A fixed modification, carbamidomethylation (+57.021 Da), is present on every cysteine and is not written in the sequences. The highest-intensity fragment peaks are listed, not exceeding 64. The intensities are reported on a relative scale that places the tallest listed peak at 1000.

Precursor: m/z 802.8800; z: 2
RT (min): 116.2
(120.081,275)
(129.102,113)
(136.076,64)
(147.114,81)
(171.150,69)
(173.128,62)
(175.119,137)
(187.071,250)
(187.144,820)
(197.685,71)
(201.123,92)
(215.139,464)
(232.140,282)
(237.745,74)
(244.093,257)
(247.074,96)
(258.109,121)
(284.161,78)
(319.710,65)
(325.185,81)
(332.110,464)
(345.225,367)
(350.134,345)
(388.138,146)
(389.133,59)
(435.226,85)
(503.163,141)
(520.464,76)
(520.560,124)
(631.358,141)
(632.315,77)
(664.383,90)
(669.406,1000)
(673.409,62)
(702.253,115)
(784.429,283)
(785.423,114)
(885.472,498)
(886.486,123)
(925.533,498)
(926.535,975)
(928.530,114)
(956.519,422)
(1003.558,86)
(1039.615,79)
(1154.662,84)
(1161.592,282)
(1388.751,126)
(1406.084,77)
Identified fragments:
m/z 669.41: y6
m/z 885.47: y8
m/z 956.52: y9
m/z 345.23: y3
m/z 784.43: y7
m/z 232.14: y2
m/z 175.12: y1
m/z 702.25: b6-NH3
m/z 325.19: int(PNI)
Best hit: CLMDQATDPNILGR picked at isotope +1
Confidence: high
Other possibilities: none found
Calculated monoisotopic mass: 1602.7494 Da | Bonds covered: 7 of 13 | Residues whose order the peaks leave open: C1-Q5, P9-I11

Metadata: Source organism: Homo sapiens. Conditions of this sample: material: cord blood-derived erythroid cells; fraction: SCX fraction 2; method: Q Exactive, label-free. Cleaved with trypsin. These are HCD spectra.